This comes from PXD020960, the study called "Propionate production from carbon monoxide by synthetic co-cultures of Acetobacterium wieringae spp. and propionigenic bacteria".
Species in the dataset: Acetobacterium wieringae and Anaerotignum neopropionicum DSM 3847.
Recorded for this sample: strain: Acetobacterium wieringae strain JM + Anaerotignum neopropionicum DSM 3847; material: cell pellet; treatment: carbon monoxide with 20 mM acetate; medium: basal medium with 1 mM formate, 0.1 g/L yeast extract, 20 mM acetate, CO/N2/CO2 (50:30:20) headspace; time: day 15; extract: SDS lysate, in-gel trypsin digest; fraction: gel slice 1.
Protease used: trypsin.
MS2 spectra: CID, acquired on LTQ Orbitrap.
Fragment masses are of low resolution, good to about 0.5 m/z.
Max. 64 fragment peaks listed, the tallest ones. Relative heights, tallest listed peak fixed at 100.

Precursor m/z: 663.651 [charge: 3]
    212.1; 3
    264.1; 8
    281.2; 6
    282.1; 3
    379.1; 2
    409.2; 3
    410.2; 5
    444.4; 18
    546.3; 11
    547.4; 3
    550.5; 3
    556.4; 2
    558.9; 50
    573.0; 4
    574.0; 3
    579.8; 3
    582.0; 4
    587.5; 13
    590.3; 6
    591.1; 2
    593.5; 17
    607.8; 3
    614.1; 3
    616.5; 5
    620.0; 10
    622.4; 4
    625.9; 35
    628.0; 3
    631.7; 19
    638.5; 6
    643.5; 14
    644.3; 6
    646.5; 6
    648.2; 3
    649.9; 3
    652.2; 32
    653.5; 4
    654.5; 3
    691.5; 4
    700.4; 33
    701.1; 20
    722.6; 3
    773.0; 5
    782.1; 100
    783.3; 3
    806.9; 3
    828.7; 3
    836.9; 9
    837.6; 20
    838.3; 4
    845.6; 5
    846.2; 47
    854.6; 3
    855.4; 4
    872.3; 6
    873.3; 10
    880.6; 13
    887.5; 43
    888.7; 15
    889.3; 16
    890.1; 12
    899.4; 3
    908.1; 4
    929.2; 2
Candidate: NPSQYAPDTKPEDNKER - 0.98
Formula: C83H129N25O32
Calculated monoisotopic mass: 1987.9235 Da
Intensity explained: 65%
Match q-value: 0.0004
From protein: Penicillin-binding protein 1A (ponA, A0A136WFS7)
Residues: 254-270
Taxon: Anaerotignum neopropionicum
Observed mass: 1987.931 Da
Peak assignments:
782.1,y13^2+
558.9,y9^2+
846.2,y14^2+
887.5,y7
625.9,y16^3+
700.4,y12^2+
444.4,y7^2+
593.5,y15^3+
889.3,y15^2+
888.7,y7 iso1
643.5,b6-H2O or y5-H2O
880.6,y15-H2O^2+
546.3,y4
873.3,b8
836.9,y14-H2O^2+
281.2,b3-H2O
590.3,b5
616.5,y10^2+
908.1,b16^2+
547.4,y4 iso1
212.1,b2
722.6,b13^2+
409.2,b4-H2O
591.1,b5 iso1